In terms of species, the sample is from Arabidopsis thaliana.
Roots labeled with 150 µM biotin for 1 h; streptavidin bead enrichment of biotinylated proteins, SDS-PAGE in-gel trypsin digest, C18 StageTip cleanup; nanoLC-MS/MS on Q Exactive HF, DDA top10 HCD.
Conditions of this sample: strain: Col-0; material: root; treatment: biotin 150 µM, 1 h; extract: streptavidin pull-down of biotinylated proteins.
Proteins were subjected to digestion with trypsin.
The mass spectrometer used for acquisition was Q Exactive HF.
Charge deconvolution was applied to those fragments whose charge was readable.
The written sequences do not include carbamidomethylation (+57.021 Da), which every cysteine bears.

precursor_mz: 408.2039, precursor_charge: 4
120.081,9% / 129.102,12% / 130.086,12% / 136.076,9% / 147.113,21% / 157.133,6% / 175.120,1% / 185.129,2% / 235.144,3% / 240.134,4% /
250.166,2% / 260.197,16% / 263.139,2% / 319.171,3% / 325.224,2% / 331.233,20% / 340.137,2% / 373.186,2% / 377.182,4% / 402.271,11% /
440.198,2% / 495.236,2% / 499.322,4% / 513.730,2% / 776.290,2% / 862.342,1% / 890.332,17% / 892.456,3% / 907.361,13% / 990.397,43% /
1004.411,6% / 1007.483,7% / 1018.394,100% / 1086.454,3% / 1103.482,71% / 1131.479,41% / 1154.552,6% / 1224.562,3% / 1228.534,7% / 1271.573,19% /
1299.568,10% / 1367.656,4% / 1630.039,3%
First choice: VYNVFDNQLPAALK + a calcium ion in place of two protons (+37.947 Da) (site open) [probable, 90%]
Measured neutral mass: 1628.786 Da
Fragment ions: 147.113 [y1] | 260.197 [y2] | 331.233 [y3] | 402.271 [y4] | 499.322 [y5] | 250.166 [y5^2+] | 1007.483 [y9] | 1154.552 [y10] | 1367.656 [y12] | 263.139 [b2] | 377.182 [b3] | 776.290 [b6] | 890.332 [b7] | 1018.394 [b8] | 1131.479 [b9] | 1228.534 [b10] | 1299.568 [b11] | 129.102 [y1-18] | 130.086 [y1-17] | 495.236 [y9-18^2+] | 235.144 [a2] | 862.342 [a7] | 990.397 [a8] | 1103.482 [a9] | 1271.573 [a11] | 157.133 [internal AL-28] | 185.129 [internal AL] | 240.134 [internal PAA] | 120.081 [imm F] | 136.076 [imm Y]